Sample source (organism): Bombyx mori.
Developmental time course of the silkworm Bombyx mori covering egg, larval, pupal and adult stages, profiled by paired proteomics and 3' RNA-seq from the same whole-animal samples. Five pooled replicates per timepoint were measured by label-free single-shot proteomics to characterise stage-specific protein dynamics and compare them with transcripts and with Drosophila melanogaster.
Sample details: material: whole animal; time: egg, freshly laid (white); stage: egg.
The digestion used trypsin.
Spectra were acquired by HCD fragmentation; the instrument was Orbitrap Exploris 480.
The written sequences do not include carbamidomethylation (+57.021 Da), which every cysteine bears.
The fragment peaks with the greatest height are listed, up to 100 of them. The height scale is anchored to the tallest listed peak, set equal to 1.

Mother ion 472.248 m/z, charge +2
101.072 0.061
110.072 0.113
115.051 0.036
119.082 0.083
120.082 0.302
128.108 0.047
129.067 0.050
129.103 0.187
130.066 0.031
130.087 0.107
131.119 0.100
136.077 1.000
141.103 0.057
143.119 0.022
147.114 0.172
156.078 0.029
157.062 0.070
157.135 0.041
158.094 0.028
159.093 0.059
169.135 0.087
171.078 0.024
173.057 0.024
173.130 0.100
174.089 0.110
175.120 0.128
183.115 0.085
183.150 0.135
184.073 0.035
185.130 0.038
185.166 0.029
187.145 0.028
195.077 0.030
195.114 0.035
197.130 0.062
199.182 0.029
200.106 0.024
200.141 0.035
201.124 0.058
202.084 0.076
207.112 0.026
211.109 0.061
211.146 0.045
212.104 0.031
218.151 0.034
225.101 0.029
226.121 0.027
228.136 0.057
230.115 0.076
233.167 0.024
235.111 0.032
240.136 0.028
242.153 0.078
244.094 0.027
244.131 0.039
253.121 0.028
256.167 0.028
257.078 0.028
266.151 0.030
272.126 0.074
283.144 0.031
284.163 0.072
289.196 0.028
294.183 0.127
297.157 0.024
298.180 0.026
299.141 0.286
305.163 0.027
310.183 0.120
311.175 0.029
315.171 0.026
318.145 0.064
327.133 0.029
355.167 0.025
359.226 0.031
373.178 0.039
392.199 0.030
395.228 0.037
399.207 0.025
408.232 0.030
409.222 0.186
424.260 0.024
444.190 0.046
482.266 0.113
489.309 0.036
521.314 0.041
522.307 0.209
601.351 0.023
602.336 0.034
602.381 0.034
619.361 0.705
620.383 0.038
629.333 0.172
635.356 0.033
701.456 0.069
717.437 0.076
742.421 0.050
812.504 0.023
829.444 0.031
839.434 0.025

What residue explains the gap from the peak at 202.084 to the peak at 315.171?
Spacing 113.087 -> leucine or isoleucine (L/I), residue mass 113.084.

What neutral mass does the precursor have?
The m/z less the proton mass (1.00728), all multiplied by 2, is 942.481 Da.

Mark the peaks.
120.082: immonium F | 129.103: y1-H2O | 130.087: y1-NH3 | 147.114: y1 | 174.089: a2 | 184.073: b2-H2O | 202.084: b2 | 294.183: y2 | 297.157: b3-H2O | 315.171: b3 | 395.228: y3 | 482.266: y4 | 629.333: y5 | 742.421: y6 | 829.444: y7

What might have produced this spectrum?
NSLFSTFK - strong, 90%
Likely interfering peptide: LNPVINFK, charge 2, m/z 472.78; its peaks: 228.136: b2 | 424.260: b4 | 521.314: y4 | 620.383: y5 | 717.437: y6